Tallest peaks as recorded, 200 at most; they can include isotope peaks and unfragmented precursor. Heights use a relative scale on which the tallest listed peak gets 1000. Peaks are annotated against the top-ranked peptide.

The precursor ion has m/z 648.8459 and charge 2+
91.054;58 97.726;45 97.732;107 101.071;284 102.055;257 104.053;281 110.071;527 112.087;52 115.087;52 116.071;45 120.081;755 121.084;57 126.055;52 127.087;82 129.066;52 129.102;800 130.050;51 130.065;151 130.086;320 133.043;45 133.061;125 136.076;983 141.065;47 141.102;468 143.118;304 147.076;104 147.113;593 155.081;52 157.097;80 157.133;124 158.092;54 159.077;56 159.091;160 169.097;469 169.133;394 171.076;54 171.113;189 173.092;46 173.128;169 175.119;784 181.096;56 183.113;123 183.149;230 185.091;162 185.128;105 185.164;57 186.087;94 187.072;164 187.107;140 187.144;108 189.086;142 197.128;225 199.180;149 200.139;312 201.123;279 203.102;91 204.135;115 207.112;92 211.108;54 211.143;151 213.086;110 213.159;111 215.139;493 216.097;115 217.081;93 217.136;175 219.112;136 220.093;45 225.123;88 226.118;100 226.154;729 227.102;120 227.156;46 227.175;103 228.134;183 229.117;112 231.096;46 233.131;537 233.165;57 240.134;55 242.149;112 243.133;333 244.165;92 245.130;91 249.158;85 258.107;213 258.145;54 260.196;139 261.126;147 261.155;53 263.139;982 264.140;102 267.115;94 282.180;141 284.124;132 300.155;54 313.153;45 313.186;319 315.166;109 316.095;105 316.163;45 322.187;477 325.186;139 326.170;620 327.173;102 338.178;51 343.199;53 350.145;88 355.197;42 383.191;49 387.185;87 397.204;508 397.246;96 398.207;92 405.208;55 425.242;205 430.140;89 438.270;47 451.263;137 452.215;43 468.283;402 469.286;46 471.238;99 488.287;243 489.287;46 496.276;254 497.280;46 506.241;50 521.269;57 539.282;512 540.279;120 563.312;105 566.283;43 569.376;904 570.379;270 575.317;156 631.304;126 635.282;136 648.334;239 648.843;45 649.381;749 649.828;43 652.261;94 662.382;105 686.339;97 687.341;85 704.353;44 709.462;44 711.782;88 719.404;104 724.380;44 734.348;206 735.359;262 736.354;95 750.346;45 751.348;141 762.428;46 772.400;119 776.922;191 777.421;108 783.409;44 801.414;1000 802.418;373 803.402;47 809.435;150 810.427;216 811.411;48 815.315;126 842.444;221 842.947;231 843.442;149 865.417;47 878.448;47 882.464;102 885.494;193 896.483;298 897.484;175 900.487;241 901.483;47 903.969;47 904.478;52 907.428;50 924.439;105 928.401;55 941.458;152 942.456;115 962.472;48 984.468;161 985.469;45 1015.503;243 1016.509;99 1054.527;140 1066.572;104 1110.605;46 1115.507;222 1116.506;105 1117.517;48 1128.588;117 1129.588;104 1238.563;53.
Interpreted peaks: [(801.414, "y7"), (263.139, "y2"), (120.081, "immonium F"), (326.170, "internal PLD"), (539.282, "internal PESPK"), (397.204, "b4"), (169.097, "b2"), (141.102, "a2"), (468.283, "a5"), (802.418, "y7 M+1"), (313.186, "internal SPK"), (102.055, "immonium E"), (496.276, "b5"), (1015.503, "y9"), (488.287, "y4"), (900.487, "y8"), (575.317, "y5"), (282.180, "b3"), (1128.588, "y10"), (1129.588, "y10 M+1"), (882.464, "y8-H2O"), (264.140, "y2 M+1"), (327.173, "internal PLD M+1"), (1016.509, "y9 M+1"), (686.339, "y6-H2O"), (398.207, "b4 M+1"), (245.130, "y2-H2O"), (687.341, "y6-H2O M+1"), (121.084, "immonium F M+1"), (901.483, "y8 M+1"), (469.286, "a5 M+1"), (497.280, "b5 M+1"), (489.287, "y4 M+1"), (648.843, "precursor++"), (783.409, "y7-H2O"), (704.353, "y6")]
Proposed peptide: APLDVPESPKPF (almost certain)
PTMs: none | Molecular formula: C61H93N13O18 | Precursor error: +0.8 ppm | Explained intensity: 27% | Bonds covered: 8 of 11 | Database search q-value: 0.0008 | Source protein: Trafficking protein particle complex subunit 12 (Trappc12, Q8K2L8) | Residues: 331-342 | Neutral mass: 1295.677 Da | Cleavage: one end was not made by the enzyme | Stretches of unproven order: A1-P2, P9-K10, P11-F12

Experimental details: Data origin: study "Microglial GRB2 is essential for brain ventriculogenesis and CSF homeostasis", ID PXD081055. The sample originates from Mus musculus. The sample: material: whole brain; genotype: wild type (Grb2 fl/fl control). Peptides were generated by digestion with trypsin. MS2 spectra: HCD, acquired on Q Exactive Plus.